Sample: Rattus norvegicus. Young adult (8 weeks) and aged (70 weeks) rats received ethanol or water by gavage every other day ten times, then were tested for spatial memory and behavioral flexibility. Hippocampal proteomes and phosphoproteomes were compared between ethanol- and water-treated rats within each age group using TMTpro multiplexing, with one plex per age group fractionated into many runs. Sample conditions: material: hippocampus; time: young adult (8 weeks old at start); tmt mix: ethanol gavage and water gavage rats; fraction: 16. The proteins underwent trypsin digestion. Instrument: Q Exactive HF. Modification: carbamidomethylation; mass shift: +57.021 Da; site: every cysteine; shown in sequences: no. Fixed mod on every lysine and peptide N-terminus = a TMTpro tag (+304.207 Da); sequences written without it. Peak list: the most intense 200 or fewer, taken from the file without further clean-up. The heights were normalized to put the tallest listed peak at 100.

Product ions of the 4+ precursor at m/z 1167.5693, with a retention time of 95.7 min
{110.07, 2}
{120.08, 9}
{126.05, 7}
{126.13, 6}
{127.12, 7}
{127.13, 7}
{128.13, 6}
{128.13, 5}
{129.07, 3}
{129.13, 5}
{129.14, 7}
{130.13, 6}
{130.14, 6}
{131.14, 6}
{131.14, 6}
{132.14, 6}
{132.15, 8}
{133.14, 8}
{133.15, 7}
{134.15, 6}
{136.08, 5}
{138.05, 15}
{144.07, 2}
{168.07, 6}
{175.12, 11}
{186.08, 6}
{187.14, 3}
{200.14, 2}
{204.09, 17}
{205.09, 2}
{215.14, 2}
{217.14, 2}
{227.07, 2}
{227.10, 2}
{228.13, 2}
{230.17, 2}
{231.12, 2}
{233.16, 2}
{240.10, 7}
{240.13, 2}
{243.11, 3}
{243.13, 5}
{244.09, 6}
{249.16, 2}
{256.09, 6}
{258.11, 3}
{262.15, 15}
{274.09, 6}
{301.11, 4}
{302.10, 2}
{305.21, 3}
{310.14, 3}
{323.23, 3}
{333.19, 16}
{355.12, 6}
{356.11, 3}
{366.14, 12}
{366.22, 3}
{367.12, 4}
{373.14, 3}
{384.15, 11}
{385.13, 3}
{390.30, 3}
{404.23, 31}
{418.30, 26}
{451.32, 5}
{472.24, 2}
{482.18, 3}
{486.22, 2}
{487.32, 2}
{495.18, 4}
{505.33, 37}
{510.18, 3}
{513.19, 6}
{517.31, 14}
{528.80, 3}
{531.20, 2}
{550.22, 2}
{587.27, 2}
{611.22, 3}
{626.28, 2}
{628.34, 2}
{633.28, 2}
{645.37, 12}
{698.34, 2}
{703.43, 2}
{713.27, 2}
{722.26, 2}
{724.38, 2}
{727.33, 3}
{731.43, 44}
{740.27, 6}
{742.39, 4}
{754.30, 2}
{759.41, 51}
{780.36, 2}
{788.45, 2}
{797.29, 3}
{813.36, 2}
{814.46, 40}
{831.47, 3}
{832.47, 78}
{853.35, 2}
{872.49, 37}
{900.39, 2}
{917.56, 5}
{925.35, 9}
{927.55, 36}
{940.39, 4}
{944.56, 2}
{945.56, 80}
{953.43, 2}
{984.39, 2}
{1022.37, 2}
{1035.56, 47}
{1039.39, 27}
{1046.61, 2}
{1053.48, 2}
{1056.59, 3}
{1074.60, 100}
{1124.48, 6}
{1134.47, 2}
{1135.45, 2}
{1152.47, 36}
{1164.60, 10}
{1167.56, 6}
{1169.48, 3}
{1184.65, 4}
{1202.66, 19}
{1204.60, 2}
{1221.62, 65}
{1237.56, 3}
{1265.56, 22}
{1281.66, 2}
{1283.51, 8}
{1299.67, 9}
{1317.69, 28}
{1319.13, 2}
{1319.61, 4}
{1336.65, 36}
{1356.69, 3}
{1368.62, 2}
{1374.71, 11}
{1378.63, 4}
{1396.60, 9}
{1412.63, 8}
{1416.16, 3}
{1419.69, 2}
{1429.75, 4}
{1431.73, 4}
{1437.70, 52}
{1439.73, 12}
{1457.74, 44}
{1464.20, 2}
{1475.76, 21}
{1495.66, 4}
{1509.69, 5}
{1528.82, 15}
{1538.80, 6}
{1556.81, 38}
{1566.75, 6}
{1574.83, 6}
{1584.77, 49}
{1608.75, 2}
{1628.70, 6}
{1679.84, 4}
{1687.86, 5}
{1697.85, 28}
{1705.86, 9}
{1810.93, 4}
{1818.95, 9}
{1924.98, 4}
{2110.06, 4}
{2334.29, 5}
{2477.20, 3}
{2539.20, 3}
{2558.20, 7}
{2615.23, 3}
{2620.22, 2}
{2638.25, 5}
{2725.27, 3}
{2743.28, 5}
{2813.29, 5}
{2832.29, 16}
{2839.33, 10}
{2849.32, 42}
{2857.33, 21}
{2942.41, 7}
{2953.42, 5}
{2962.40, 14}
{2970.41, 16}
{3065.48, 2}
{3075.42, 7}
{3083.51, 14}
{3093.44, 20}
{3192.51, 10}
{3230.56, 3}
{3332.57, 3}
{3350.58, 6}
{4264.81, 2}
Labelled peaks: 175.12 [y1], 262.15 [y2], 333.19 [y3], 404.23 [y4], 517.31 [y5], 645.37 [y6], 759.41 [y7], 872.49 [y8], 1035.56 [y9], 1164.60 [y10], 1221.62 [y11], 1336.65 [y12], 1437.70 [y13], 1584.77 [y14], 1697.85 [y15], 1810.93 [y16], 1924.98 [y17], 2110.06 [y19], 2477.20 [y22], 1319.13 [y23++], 2849.32 [y25], 2962.40 [y26], 3093.44 [y27], 3192.51 [y28], 3350.58 [y30], 418.30 [b1], 505.33 [b2], 731.43 [b4], 832.47 [b5], 945.56 [b6], 1074.60 [b7], 1202.66 [b8], 1317.69 [b9], 1374.71 [b10], 1475.76 [b11], 1574.83 [b12], 1705.86 [b13], 1818.95 [b14], 2558.20 [b20], 2615.23 [b21], 2743.28 [b22], 2857.33 [b23], 2970.41 [b24], 3083.51 [b25], 3230.56 [b26], 628.34 [y6-NH3], 742.39 [y7-NH3], 1204.60 [y11-NH3], 1419.69 [y13-H2O], 1566.75 [y14-H2O], 1679.84 [y15-H2O], 2620.22 [y23-NH3], 2832.29 [y25-NH3], 1416.16 [y25-H2O++], 3075.42 [y27-H2O], 3332.57 [y30-H2O], 487.32 [b2-H2O], 814.46 [b5-H2O], 927.55 [b6-H2O], 1056.59 [b7-H2O], 1184.65 [b8-H2O], 1299.67 [b9-H2O], 1356.69 [b10-H2O], 1457.74 [b11-H2O], 1556.81 [b12-H2O], 1687.86 [b13-H2O], 2725.27 [b22-H2O], 2839.33 [b23-H2O], 3065.48 [b25-H2O], 390.30 [a1], 703.43 [a4], 917.56 [a6], 1046.61 [a7], 2942.41 [a24], 187.14 [internal TL-CO], 200.14 [internal NI-CO], 215.14 [internal TL], 227.10 [internal PE], 228.13 [internal NI], 231.12 [internal VM], 240.10 [internal EQ-H2O], 243.11 [internal QN], 243.13 [internal LE], 244.09 [internal QD], 258.11 [internal EQ], 301.11 [internal QDG], 302.10 [internal DGE], 355.12 [internal EQD-H2O], 373.14 [internal EQD], 472.24 [internal TLEQ], 486.22 [internal LEQD], 510.18 [internal PDCH], 611.22 [internal PDCHT], 698.34 [internal PETLEQ], 740.27 [internal PDCHTE], 110.07 [H immonium], 120.08 [F immonium], 136.08 [Y immonium], 305.21 [whole tag], 126.13 [tag reporter], 127.12 [tag reporter], 127.13 [tag reporter], 128.13 [tag reporter], 128.13 [tag reporter], 129.13 [tag reporter], 129.14 [tag reporter], 130.13 [tag reporter], 130.14 [tag reporter], 131.14 [tag reporter], 131.14 [tag reporter], 132.14 [tag reporter], 132.15 [tag reporter], 133.14 [tag reporter], 133.15 [tag reporter], 134.15 [tag reporter]
Sequences that fit:
1) ISPETLEQDGTVMLPDCHTEGQNILFTDGEYINQIAASR (prob. 0.99)
PTMs: only the fixed ones; Molecular formula: C194[13C]7H317N51[15N]2O70S2; Calculated mass: 4666.2492 Da; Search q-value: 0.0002